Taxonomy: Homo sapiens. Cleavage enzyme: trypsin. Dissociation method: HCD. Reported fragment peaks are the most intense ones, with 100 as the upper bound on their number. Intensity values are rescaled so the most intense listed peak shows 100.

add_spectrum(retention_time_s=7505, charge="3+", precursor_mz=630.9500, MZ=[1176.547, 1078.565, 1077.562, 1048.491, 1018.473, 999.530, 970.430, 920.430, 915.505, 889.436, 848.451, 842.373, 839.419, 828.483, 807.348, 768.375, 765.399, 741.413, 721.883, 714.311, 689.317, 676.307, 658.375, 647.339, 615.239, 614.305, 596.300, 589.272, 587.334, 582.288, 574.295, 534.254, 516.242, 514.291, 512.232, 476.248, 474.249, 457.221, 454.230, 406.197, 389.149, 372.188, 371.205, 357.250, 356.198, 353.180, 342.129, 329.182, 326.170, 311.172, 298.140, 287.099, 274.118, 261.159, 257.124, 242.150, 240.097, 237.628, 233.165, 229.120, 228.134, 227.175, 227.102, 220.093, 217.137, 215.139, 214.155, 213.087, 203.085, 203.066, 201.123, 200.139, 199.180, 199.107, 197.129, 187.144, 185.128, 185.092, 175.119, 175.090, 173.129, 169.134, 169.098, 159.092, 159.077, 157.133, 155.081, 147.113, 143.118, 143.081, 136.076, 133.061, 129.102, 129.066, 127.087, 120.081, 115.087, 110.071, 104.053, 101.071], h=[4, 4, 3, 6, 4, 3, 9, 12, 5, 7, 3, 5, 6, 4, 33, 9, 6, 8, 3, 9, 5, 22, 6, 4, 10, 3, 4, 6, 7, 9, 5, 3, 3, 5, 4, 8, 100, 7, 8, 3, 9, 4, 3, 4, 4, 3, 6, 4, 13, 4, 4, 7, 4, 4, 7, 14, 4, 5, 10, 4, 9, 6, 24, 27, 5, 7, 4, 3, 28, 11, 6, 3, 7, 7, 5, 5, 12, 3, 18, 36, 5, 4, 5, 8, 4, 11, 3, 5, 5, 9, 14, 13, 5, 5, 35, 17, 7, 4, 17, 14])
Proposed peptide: AMADPEVQQIMSDPAMR isolated at M+1
Estimated confidence: 85%
PTMs: none
Monoisotopic mass: 1888.8481 Da
Share of listed intensity explained: 43%
Neutral mass: 1889.828 Da (M+1 peak)
Fragment assignments:
m/z 175.119: y1
m/z 474.249: y4
m/z 237.628: y4 2+
m/z 589.272: y5
m/z 676.307: y6
m/z 807.348: y7
m/z 920.430: y8
m/z 1048.491: y9
m/z 1176.547: y10
m/z 203.085: b2
m/z 389.149: b4
m/z 615.239: b6
m/z 714.311: b7
m/z 842.373: b8
m/z 970.430: b9
m/z 457.221: y4-NH3
m/z 175.090: a2
m/z 326.170: PEV internal
m/z 342.129: DPE internal
m/z 454.230: PEVQ internal
m/z 582.288: PEVQQ internal
m/z 101.071: Q immonium
m/z 104.053: M immonium